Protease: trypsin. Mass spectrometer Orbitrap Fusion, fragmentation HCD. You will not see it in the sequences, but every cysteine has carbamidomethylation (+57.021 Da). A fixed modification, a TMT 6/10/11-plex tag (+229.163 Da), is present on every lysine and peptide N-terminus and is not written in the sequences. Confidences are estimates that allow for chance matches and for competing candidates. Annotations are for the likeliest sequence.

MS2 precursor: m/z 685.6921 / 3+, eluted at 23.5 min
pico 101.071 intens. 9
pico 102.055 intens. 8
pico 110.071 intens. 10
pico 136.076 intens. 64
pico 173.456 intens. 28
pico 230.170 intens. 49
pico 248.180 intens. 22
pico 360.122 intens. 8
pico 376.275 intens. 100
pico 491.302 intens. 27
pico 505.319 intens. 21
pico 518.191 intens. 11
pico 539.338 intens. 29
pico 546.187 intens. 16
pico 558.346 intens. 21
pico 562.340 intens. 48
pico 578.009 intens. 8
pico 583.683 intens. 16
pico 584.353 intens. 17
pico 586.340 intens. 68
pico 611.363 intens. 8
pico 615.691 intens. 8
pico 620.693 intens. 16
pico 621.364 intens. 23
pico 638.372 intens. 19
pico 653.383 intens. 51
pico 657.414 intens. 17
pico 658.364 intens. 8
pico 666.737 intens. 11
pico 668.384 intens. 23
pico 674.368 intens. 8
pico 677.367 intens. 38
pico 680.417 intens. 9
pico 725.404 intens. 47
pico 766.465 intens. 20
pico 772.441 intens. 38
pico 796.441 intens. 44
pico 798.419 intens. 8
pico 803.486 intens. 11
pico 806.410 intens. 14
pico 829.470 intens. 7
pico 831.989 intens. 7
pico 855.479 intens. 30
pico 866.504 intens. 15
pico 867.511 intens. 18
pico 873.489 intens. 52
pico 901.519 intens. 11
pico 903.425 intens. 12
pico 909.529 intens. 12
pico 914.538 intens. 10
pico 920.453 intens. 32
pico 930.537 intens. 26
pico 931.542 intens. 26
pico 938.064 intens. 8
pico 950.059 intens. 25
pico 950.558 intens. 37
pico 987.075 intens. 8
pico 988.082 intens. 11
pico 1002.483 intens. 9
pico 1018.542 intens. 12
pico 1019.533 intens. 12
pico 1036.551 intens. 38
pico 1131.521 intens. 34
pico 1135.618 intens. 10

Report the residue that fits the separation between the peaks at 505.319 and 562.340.
The spacing comes out at 57.021. That corresponds to glycine (G), residue mass 57.021.

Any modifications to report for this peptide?
Yes, deamidation on N11.

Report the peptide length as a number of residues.
The peptide is 14 residues long.

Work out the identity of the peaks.
376.275 y1 +K, 505.319 y2 +E, 562.340 y3 +G, 677.367 y4 +N[Deamidated], 806.410 y5 +E, 920.453 y6 +N, 558.346 b3 +NLT, 657.414 b4 +V, 772.441 b5 +D, 873.489 b6 +T, 1036.551 b7 +Y, 1135.618 b8 +V, 903.425 y6-NH3, 855.479 b6-H2O, 1018.542 b7-H2O, 102.055 Imm-E, 136.076 Imm-Y, 230.170 intact tag

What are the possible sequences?
NLTVDTYVNEN[Deamidated]GEK - 0.99

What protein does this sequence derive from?
Protein-glutamine gamma-glutamyltransferase 4 (TGM4, P49221), residues 301 to 314.

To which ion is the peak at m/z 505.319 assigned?
m/z 505.319 is y2: the last 2 residues (EK), charge 1+.

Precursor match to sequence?
m/z (calc) = 685.6931; error = -1.4 ppm.